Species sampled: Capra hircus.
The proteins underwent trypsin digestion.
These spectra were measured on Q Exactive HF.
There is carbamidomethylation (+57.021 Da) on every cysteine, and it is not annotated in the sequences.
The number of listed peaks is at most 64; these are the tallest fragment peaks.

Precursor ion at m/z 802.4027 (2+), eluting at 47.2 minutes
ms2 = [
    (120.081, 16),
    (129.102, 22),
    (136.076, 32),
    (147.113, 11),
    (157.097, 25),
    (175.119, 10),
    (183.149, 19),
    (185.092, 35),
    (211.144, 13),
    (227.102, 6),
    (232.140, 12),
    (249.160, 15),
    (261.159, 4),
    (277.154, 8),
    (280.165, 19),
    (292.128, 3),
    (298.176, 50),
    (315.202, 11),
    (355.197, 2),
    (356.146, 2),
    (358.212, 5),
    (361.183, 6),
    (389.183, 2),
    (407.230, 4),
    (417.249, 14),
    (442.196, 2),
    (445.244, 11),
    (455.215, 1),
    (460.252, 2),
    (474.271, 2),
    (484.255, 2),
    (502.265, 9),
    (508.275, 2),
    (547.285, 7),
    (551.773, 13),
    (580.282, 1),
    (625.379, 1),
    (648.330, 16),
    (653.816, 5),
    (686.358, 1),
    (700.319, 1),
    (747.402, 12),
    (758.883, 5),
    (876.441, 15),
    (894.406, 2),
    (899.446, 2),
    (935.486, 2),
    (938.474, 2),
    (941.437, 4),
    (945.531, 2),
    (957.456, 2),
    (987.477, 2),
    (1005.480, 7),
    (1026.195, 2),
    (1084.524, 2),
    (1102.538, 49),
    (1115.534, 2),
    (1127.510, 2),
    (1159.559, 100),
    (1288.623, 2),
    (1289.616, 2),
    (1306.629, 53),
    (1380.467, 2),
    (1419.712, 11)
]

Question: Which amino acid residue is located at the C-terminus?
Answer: Arginine [R].

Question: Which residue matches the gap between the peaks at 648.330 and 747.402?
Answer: Between the peaks lies a gap of 99.072, matching valine (V), for which the residue mass is 99.068.

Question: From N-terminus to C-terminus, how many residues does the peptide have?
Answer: The peptide is 15 residues long.

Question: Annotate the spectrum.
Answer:
y1	175.119
y2	232.140
y3	361.183
y4	460.252
y5	547.285
y6	648.330
y7	747.402
y8	876.441
y9	1005.480
y10	1102.538
y10++	551.773
y11	1159.559
y11++	580.282
y12	1306.629
y12++	653.816
y13	1419.712
y14++	758.883
b2	185.092
b3	298.176
b4	445.244
b5	502.265
y9-H2O	987.477
y10-H2O	1084.524
y12-H2O	1288.623
b3-H2O	280.165
b5-H2O	484.255
a2	157.097
a4	417.249
a5	474.271
internal PI-CO	183.149
internal PI	211.144
internal PE	227.102
internal IF	261.159
internal PEE	356.146
internal PIF	358.212
internal PEEV	455.215
F immonium	120.081
y12-H2O isotope	1289.616

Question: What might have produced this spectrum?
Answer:
* SPIFGPEEVTSVEGR - almost certain

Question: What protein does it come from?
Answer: Polymeric immunoglobulin receptor (PIGR, A0A452EDG7), residues 20 to 34.

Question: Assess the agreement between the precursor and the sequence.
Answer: The theoretical value, m/z 802.4018, yields a relative error of +1.2 ppm.

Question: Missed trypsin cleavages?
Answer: Missed cleavages: none.